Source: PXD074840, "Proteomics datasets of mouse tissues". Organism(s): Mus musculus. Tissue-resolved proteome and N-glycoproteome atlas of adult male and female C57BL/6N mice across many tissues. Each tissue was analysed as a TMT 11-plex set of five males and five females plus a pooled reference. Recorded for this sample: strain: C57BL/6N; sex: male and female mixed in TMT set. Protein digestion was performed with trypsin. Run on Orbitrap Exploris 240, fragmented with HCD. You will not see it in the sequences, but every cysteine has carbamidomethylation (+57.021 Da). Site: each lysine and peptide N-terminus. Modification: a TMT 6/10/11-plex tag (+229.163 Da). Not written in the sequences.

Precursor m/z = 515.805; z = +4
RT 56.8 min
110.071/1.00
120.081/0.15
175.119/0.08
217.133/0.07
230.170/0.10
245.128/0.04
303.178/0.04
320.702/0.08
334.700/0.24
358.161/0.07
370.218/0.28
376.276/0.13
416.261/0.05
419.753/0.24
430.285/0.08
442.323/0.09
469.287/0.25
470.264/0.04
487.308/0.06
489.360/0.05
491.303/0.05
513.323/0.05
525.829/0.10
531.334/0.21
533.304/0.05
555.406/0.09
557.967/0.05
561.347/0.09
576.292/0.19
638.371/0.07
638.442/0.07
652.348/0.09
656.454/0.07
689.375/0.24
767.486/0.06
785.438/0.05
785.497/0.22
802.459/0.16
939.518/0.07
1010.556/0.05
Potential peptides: {"TVTHAVVLAHLICLGAR": 0.99}
Modifications: only the fixed ones; Chemical formula: C89[13C]4H159N26[15N]O23S; Explained intensity: 70%; Bond coverage: 14 of 16; Source protein: Peroxisomal acyl-coenzyme A oxidase 2 (Acox2, Q9QXD1); Residues: 198-214; Organism: Mus musculus; Neutral mass: 2059.191 Da; Residues the ladder does not order: T1-V2, G15-A16
Peak assignments: 110.071 (H immonium), 175.119 (y1), 230.170 (whole tag), 303.178 (y3), 334.700 (b4 2+), 370.218 (b5 2+), 416.261 (y4), 419.753 (b6 2+), 430.285 (b2), 469.287 (b7 2+), 470.264 (y8 2+), 513.323 (b3-H2O), 525.829 (b8 2+), 531.334 (b3), 561.347 (b9 2+), 576.292 (y5), 689.375 (y6), 785.438 (y7-NH3), 802.459 (y7), 939.518 (y8), 1010.556 (y9)